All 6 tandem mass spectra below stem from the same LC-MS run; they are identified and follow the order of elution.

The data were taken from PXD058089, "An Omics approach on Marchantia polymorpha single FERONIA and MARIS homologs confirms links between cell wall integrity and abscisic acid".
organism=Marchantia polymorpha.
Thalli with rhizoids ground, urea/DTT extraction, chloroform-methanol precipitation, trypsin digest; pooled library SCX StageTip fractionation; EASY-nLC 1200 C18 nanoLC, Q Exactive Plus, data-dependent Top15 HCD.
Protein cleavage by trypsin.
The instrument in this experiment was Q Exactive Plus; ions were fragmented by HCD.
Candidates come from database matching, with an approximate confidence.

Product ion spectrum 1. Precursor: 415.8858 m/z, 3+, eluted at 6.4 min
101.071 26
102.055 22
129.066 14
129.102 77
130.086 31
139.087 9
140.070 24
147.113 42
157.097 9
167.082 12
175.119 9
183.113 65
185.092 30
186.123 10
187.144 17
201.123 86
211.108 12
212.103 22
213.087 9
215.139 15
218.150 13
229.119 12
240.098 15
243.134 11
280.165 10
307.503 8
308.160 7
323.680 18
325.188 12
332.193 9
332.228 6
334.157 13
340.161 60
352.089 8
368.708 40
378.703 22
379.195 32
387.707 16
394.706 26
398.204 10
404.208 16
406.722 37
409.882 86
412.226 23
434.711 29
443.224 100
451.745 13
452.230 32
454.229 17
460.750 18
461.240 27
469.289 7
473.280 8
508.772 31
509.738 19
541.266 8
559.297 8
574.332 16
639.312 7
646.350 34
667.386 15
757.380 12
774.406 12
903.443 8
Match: QTIEQGKENAK
Confidence in the match: 0.99
Taxon: Marchantia polymorpha; Order not shown by the fragments: G6-K7
Peak labels:
101.071 a1
102.055 Imm-E
129.102 y1-H2O
130.086 y1-NH3
147.113 y1
186.123 int. GK
187.144 int. TI-CO
201.123 y2-NH3
212.103 b2-H2O
213.087 b2-NH3
215.139 int. TI
218.150 y2
243.134 int. IE
323.680 y6++
325.188 b3-H2O
332.193 y3
378.703 y7-H2O++
379.195 y7-NH3++
387.707 y7++
409.882 parent-H2O+++
443.224 y4-H2O
452.230 y8++
454.229 b4-H2O
461.240 y4
508.772 y9++
541.266 b10-H2O++
559.297 y10++
639.312 b6-H2O
646.350 y6
757.380 y7-NH3
774.406 y7
903.443 y8

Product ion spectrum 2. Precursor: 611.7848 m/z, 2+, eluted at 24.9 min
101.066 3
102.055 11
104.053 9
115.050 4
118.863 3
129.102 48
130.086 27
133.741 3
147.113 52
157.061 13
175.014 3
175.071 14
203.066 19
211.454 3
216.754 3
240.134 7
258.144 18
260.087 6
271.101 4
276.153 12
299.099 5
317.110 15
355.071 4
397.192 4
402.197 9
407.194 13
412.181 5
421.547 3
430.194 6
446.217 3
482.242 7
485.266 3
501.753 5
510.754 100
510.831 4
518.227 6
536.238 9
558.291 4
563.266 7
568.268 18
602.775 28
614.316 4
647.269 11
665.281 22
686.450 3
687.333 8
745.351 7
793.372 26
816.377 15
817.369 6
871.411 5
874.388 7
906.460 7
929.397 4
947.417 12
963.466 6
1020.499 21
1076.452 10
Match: SDGGLKEEMEK
Confidence in the match: 0.99
Order not shown by the fragments: none
Peak labels:
102.055 Imm-E
104.053 Imm-M
115.050 int. GG
129.102 y1-H2O
130.086 y1-NH3
147.113 y1
175.071 a2
203.066 b2
258.144 y2-H2O
260.087 b3
276.153 y2
299.099 b4-H2O
317.110 b4
397.192 y6++
402.197 a5
407.194 y3
412.181 b5-H2O
430.194 b5
482.242 y8++
501.753 y9-H2O++
510.754 y9++
518.227 y4-H2O
536.238 y4
558.291 b6
568.268 y10++
602.775 parent-H2O++
647.269 y5-H2O
665.281 y5
687.333 b7
793.372 y6
816.377 b8
906.460 y7
929.397 b9-H2O
947.417 b9
963.466 y8
1020.499 y9
1076.452 b10

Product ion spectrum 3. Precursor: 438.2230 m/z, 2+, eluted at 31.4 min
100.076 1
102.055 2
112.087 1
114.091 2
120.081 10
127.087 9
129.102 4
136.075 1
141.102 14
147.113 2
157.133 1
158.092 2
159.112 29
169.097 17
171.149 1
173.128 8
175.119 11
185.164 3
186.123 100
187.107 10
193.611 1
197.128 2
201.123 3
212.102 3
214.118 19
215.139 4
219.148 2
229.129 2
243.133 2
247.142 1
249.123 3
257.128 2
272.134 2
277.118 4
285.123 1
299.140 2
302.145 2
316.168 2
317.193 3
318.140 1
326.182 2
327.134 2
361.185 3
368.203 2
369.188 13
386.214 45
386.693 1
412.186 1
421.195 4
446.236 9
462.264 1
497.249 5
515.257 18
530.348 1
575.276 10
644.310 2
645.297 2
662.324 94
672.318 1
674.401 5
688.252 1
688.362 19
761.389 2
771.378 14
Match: NVFEPNR
Confidence in the match: 0.99
Taxon: Marchantia polymorpha; Order not shown by the fragments: P5-N6
Peak labels:
102.055 Imm-E
112.087 Imm-R-NH3
120.081 Imm-F
158.092 y1-NH3
175.119 y1
186.123 a2
212.102 int. PN
214.118 b2
219.148 int. VF-CO
247.142 int. VF
249.123 y4-H2O++
272.134 y2-NH3
277.118 int. FE
361.185 b3
368.203 y3-H2O
369.188 y3-NH3
386.214 y3
497.249 y4-H2O
515.257 y4
644.310 y5-H2O
645.297 y5-NH3
662.324 y5
761.389 y6

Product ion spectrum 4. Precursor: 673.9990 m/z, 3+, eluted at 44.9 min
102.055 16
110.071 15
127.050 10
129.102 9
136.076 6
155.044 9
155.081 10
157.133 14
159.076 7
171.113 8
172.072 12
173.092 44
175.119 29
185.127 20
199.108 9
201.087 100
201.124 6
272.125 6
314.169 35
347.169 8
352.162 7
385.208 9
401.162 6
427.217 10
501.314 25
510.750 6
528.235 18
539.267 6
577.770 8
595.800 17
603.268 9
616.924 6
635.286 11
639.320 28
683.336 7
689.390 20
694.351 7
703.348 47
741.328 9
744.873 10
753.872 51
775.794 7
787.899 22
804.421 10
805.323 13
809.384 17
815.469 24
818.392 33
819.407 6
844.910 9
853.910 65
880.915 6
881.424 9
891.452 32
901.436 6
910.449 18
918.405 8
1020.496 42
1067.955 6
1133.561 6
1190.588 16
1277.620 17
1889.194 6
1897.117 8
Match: AEIAETGASGLESDSTPTKR
Confidence in the match: 0.99
Taxon: Marchantia polymorpha; Order not shown by the fragments: A1-E2, G7-A8, S15-T16, P17-K19
Peak labels:
102.055 Imm-E
157.133 int. IA-CO
159.076 int. TG
171.113 int. GL
173.092 a2
175.119 y1
185.127 int. IA
199.108 int. TP
201.087 b2
314.169 b3
385.208 b4
501.314 y4
510.750 y9++
595.800 y11++
639.320 y12++
689.390 y6
694.351 y14-H2O++
703.348 y14++
744.873 y15-H2O++
753.872 y15++
804.421 y7
809.384 y16-H2O++
818.392 y16++
844.910 y17-H2O++
853.910 y17++
891.452 y8
901.436 y18-H2O++
910.449 y18++
1020.496 y9
1133.561 y10
1190.588 y11
1277.620 y12

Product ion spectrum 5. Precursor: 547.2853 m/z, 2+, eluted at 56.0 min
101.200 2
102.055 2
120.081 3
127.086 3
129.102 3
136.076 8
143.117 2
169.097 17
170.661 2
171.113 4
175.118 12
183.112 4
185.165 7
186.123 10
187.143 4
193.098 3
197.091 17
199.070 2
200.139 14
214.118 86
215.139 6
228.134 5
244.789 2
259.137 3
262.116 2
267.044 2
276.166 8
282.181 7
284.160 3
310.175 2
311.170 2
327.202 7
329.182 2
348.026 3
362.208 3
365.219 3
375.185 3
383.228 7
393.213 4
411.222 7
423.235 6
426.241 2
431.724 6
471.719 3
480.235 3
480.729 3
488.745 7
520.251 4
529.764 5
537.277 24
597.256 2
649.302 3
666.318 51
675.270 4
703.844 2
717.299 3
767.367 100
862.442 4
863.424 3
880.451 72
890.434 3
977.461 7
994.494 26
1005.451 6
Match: VNLTENFTR
Confidence in the match: 0.99
Taxon: Marchantia polymorpha; Order not shown by the fragments: none
Peak labels:
102.055 Imm-E
120.081 Imm-F
175.118 y1
186.123 a2
187.143 int. LT-CO
197.091 b2-NH3
200.139 int. NL-CO
214.118 b2
215.139 int. LT
228.134 int. NL
259.137 y2-NH3
262.116 int. NF
276.166 y2
310.175 b3-NH3
311.170 int. NLT-H2O
327.202 b3
329.182 int. NLT
375.185 y6-H2O++
411.222 b4-NH3
423.235 y3
431.724 y7-H2O++
488.745 y8-H2O++
520.251 y4-NH3
537.277 y4
666.318 y5
767.367 y6
862.442 y7-H2O
863.424 y7-NH3
880.451 y7
977.461 y8-NH3
994.494 y8

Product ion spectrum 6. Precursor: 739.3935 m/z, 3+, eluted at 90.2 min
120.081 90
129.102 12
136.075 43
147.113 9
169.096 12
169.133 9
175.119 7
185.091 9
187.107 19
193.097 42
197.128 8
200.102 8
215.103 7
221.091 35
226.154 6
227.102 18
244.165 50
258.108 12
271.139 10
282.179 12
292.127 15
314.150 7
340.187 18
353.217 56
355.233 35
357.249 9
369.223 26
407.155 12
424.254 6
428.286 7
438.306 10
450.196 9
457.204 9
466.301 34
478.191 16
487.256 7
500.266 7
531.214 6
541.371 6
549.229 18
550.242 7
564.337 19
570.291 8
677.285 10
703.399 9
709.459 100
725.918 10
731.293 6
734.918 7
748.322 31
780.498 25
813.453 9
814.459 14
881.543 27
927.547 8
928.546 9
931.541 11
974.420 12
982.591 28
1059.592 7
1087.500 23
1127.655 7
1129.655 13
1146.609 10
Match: GYADAAQAPELFTTAPALAIPK
Confidence in the match: 0.99
Order not shown by the fragments: G1-Y2, P9-E10, P16-A17
Peak labels:
120.081 Imm-F
129.102 y1-H2O
136.075 Imm-Y
147.113 y1
169.096 int. AP
193.097 a2
200.102 int. AQ
221.091 b2
226.154 y2-H2O
227.102 int. PE
244.165 y2
258.108 int. ADA
271.139 int. AAQ
282.179 int. PAL
292.127 b3
340.187 int. PEL
353.217 int. APAL
355.233 y7++
357.249 y3
407.155 b4
428.286 y4
450.196 a5
466.301 int. PALAI
478.191 b5
487.256 int. PELF
531.214 b6-H2O
541.371 y5
549.229 b6
677.285 b7
709.459 y7
725.918 y14-H2O++
731.293 b8-NH3
734.918 y14++
748.322 b8
780.498 y8
881.543 y9
974.420 b10
982.591 y10
1087.500 b11
1129.655 y11